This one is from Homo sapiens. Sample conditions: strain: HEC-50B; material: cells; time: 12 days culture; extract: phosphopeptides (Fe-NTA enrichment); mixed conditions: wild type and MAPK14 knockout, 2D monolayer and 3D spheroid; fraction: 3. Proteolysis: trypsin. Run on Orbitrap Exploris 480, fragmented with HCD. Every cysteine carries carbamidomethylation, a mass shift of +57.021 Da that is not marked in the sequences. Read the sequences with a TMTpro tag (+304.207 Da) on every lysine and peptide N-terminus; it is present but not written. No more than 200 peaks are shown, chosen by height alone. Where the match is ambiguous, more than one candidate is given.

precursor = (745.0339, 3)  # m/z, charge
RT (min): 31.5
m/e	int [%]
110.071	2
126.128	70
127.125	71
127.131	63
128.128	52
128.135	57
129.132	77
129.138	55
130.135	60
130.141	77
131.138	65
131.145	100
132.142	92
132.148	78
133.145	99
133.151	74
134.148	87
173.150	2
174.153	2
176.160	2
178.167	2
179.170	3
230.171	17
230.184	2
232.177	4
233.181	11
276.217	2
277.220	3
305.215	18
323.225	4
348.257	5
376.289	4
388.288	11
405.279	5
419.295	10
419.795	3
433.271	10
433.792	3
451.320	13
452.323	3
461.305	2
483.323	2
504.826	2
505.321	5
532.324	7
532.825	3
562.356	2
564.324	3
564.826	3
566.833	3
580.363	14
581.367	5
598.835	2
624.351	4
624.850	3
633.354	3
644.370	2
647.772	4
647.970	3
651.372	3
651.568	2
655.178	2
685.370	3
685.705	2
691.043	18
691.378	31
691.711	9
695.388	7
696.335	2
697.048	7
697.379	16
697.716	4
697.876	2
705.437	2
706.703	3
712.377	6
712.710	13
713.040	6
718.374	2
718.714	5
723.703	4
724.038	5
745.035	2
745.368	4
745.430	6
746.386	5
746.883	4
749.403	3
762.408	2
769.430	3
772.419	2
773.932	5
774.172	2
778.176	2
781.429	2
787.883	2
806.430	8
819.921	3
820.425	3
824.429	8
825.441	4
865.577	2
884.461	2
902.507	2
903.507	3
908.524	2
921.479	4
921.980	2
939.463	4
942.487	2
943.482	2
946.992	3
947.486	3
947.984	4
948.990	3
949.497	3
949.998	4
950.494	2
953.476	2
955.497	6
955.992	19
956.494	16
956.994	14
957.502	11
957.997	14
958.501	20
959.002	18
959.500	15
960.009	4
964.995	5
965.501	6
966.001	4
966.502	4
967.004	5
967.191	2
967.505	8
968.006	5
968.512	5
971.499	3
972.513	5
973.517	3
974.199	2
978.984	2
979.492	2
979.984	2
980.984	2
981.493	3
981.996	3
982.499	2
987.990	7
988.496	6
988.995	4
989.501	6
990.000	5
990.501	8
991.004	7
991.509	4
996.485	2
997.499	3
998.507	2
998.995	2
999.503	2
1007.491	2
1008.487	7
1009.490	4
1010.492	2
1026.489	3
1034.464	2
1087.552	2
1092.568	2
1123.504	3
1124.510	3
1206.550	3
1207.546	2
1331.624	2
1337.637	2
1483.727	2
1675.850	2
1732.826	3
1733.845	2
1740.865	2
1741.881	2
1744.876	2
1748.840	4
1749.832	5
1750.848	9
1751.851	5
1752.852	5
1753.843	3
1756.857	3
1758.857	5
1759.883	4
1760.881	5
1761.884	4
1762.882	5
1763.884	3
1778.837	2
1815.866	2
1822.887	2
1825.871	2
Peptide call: QKM(ox)DS(ph)DEDEK
Confidence: 99%
Calculated mass: 2232.0803 Da | Explained intensity: 66% | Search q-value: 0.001 | Protein's organism: Homo sapiens | Measured neutral mass: 2232.080 Da | Stretches of unproven order: M3-D4
Peaks accounted for:
ion	m/z
reporter	126.128
reporter	127.125
reporter	127.131
reporter	128.128
reporter	128.135
reporter	129.132
reporter	129.138
reporter	130.135
reporter	130.141
reporter	131.138
reporter	131.145
reporter	132.142
reporter	132.148
reporter	133.145
reporter	133.151
reporter	134.148
tag ion	305.215
a1+	405.279
b1+	433.271
y1+	451.320
y1+ iso1	452.323
y2-H2O+	562.356
b4++	564.324
b4++ iso1	564.826
y2+	580.363
y2+ iso1	581.367
b5-H3PO4++	598.835
y3+	695.388
b6-H2O++	696.335
precursor-H3PO4+++	712.377
precursor-H3PO4+++ iso1	712.710
precursor-H3PO4+++ iso2	713.040
precursor-CH4SO+++	723.703
precursor-CH4SO+++ iso1	724.038
precursor+++	745.035
precursor+++ iso1	745.368
y4-H2O+	806.430
y4+	824.429
b2+	865.577
y5+	939.463
y6-H3PO4+	1008.487
y6-H3PO4+ iso1	1009.490
y6-H3PO4+ iso2	1010.492
y7-H3PO4+	1123.504
y7-H3PO4+ iso1	1124.510